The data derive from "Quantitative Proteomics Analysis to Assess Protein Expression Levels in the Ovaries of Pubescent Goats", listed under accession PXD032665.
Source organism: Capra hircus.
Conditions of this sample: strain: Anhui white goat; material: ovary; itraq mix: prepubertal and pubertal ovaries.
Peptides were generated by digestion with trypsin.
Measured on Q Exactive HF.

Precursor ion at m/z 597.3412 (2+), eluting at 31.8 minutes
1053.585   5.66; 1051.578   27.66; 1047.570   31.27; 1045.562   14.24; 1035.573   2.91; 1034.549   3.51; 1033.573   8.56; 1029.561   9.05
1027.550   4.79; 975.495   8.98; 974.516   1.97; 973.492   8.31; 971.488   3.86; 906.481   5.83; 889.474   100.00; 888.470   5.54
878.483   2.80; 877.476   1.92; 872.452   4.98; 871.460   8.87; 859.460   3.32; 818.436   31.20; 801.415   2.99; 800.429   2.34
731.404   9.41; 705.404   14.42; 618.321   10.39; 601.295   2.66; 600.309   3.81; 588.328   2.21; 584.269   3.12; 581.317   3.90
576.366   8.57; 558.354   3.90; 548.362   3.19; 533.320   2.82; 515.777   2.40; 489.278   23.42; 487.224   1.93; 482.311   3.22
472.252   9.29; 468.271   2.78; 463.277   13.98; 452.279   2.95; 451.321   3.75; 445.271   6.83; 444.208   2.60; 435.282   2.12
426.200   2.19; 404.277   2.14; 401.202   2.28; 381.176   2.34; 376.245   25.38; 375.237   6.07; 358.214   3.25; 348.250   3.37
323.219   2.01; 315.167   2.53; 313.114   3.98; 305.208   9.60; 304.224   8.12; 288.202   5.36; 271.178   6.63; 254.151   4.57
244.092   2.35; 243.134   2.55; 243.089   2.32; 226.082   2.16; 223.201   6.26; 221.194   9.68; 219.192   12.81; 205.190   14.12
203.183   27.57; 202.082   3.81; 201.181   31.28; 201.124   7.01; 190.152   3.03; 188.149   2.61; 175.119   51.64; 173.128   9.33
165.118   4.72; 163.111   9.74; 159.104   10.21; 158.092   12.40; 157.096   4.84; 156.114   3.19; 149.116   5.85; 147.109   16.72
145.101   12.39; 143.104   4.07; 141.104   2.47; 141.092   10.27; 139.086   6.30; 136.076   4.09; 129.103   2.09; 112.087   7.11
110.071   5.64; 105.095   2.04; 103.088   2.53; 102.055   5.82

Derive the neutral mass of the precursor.
That works out to 1192.668 Da: (m/z − 1.00728) × 2.

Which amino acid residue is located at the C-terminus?
It is arginine (R).

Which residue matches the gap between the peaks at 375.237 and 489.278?
Observed 114.041, residue mass 114.043, matched to asparagine (N).

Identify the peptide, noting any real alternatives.
[+304.2054]-ASLENSLR - 99%

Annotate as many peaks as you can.
y1 175.119; y2 288.202; y3 375.237; y4 489.278; y5 618.321; y6 731.404; y7 818.436; b1 376.245; b2 463.277; b3 576.366; b4 705.404; b6 906.481; y1-17 158.092; y2-17 271.178; y4-17 472.252; y5-18 600.309; y5-17 601.295; y7-18 800.429; y7-17 801.415; b2-18 445.271; b3-18 558.354; b6-18 888.470; a1 348.250; a2 435.282; a6 878.483; internal SL-28 173.128; internal SL 201.124; internal NS 202.082; internal EN-18 226.082; internal LE 243.134; internal EN 244.092; internal NSL 315.167; internal SLEN 444.208; imm(E) 102.055; imm(R-17) 112.087

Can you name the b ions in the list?
b1, b2, b3, b4 and b6.

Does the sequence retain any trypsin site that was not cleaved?
No.

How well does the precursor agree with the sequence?
The theoretical m/z is 597.3432, which gives an error of -3.4 ppm.